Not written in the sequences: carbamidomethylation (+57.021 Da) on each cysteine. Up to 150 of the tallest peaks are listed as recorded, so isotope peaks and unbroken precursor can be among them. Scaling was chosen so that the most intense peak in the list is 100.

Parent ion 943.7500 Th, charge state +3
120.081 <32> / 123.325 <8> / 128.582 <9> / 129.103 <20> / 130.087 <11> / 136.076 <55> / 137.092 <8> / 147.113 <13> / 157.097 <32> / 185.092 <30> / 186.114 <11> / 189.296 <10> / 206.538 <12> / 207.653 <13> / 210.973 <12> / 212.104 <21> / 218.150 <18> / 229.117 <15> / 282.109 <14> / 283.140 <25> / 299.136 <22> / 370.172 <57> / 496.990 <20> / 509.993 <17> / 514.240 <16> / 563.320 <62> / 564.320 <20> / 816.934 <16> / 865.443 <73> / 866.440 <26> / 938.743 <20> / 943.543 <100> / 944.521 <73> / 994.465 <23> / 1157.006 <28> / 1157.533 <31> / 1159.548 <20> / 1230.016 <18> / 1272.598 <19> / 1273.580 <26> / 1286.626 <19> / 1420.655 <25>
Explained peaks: y(1) +K at 147.113; y(2) +A at 218.150; y(5) +PFT at 563.320; y(8) +STN at 865.443; y(19)++ at 1157.006; b(2) +SP at 185.092; b(3) +N at 299.136; b(4) +A at 370.172; y(1)-H2O at 129.103; y(1)-NH3 at 130.087; b(3)-NH3 at 282.109; a(2) at 157.097; PN internal at 212.104; PNA internal at 283.140; immonium F at 120.081; immonium Y at 136.076; y(5) iso1 at 564.320; y(8) iso1 at 866.440
Best candidate: SPNAFSEN[Deamidated]RQDYFDYESTNPFTAK (low); else SPNAFSENRQ[Deamidated]DYFDYESTNPFTAK (very low)
The site of the modification is ambiguous.
Protein match: Rab11 family-interacting protein 2 (RAB11FIP2, Q7L804)
Position in protein: 388-411
Taxon: Homo sapiens
Neutral mass: 2828.228 Da

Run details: The sample analysed here came from Homo sapiens. Sample conditions: strain: HEK293T; material: cells; method: Q Exactive, data-dependent MS/MS. Protease for the digest: trypsin. How were the ions fragmented? By HCD.